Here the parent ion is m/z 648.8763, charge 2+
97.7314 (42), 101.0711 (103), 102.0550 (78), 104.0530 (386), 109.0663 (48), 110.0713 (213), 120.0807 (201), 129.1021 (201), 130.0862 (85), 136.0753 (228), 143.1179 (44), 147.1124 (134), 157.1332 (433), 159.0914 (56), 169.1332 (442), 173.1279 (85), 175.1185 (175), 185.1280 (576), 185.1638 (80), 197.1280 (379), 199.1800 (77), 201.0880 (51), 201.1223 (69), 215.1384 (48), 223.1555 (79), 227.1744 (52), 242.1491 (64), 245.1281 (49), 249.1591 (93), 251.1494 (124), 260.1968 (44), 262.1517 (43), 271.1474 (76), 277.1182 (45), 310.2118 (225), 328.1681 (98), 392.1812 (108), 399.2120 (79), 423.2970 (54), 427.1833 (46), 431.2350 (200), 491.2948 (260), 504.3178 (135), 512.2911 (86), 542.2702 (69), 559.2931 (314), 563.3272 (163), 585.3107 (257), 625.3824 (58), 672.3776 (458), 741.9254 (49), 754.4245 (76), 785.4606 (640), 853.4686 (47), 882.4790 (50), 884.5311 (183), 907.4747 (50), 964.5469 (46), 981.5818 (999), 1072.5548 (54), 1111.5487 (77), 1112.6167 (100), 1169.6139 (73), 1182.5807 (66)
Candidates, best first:
- ALMPVLLQGQAR, near certain
Elemental formula: C57H101N17O15S
Error: -0.3 ppm
Share of listed intensity explained: 64%
Bonds covered: 8 of 11
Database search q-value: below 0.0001
Source protein: Phosphatidylserine lipase ABHD16A (Abhd16a, Q9Z1Q2)
Protein's organism: Mus musculus
Neutral mass: 1295.738 Da
Marked peaks:
97.7314 42 n/a
101.0711 103 Q immonium
102.0550 78 n/a
104.0530 386 M immonium
109.0663 48 n/a
110.0713 213 n/a
120.0807 201 n/a
129.1021 201 n/a
130.0862 85 n/a
136.0753 228 n/a
143.1179 44 n/a
147.1124 134 n/a
157.1332 433 a2
159.0914 56 n/a
169.1332 442 int(PV-CO)
173.1279 85 n/a
175.1185 175 y1
185.1280 576 b2
185.1638 80 n/a
197.1280 379 int(PV)
199.1800 77 int(LL-CO)
201.0880 51 n/a
201.1223 69 n/a
215.1384 48 n/a
223.1555 79 n/a
227.1744 52 int(LL)
242.1491 64 int(LQ)
245.1281 49 n/a
249.1591 93 n/a
251.1494 124 n/a
260.1968 44 n/a
262.1517 43 n/a
271.1474 76 n/a
277.1182 45 n/a
310.2118 225 int(PVL)
328.1681 98 int(MPV)
392.1812 108 n/a
399.2120 79 n/a
423.2970 54 int(PVLL)
427.1833 46 n/a
431.2350 200 y4
491.2948 260 y9++
504.3178 135 n/a
512.2911 86 b5
542.2702 69 y5-NH3
559.2931 314 y5
563.3272 163 n/a
585.3107 257 n/a
625.3824 58 n/a
672.3776 458 y6
741.9254 49 n/a
754.4245 76 n/a
785.4606 640 y7
853.4686 47 n/a
882.4790 50 n/a
884.5311 183 y8
907.4747 50 n/a
964.5469 46 y9-NH3
981.5818 999 y9
1072.5548 54 n/a
1111.5487 77 n/a
1112.6167 100 y10
1169.6139 73 n/a
1182.5807 66 n/a

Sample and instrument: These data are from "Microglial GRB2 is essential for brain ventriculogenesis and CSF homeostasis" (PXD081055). Species: Mus musculus. The study asks how loss of the adaptor protein GRB2 in microglia affects brain development and cerebrospinal fluid homeostasis. Whole brains from control (Grb2 fl/fl) mice and hydrocephalic mice with microglia-specific Grb2 deletion (Cx3cr1-Cre Grb2 fl/fl) were compared by label-free proteomics. Sample conditions: material: whole brain; genotype: wild type (Grb2 fl/fl control). Digested with trypsin. Fragmentation was carried out by HCD, with Q Exactive Plus as the instrument.